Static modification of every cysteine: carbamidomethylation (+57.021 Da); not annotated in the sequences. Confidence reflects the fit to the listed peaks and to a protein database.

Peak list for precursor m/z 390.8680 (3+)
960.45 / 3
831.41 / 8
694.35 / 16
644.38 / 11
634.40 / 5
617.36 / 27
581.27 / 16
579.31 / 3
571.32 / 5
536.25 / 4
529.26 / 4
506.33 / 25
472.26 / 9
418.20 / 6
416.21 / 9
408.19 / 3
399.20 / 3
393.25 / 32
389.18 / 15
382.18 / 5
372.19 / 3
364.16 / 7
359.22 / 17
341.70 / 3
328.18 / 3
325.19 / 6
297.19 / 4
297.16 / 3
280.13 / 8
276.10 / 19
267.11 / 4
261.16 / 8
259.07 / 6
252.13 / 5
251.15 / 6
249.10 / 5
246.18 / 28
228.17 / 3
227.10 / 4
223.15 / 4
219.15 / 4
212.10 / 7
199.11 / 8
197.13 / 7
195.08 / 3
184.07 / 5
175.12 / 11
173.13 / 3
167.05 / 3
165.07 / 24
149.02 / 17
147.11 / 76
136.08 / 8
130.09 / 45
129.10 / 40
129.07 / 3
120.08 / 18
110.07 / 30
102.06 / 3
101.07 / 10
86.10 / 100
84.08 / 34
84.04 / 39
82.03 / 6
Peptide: LPEHLYNER (99%)
Mods: none
Formula: C52H79N15O16
Monoisotopic mass: 1169.5829 Da
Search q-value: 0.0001
Source protein: Cytochrome b-c1 complex subunit 7 (LOC100219261, B5FZH4)
Order not fixed by the main ion series: N7-E8
Ion assignments: 84.04 [imm. E-H2O], 86.10 [imm. L/I], 102.06 [imm. E], 110.07 [imm. H], 136.08 [imm. Y], 175.12 [y1], 364.16 [internal-PEH], 416.21 [y6²⁺], 418.20 [y3], 529.26 [y8²⁺], 581.27 [y4], 694.35 [y5], 831.41 [y6], 960.45 [y7]

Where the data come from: The sample analysed here came from Taeniopygia guttata. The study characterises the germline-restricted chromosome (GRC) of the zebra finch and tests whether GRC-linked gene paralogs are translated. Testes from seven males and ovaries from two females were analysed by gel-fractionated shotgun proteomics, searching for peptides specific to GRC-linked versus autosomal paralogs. Recorded for this sample: run type: fraction series; extract: RIPA buffer protein extract, SDS-PAGE in-gel tryptic digest. Peptides were generated by digestion with trypsin. Acquisition: HCD on Q Exactive.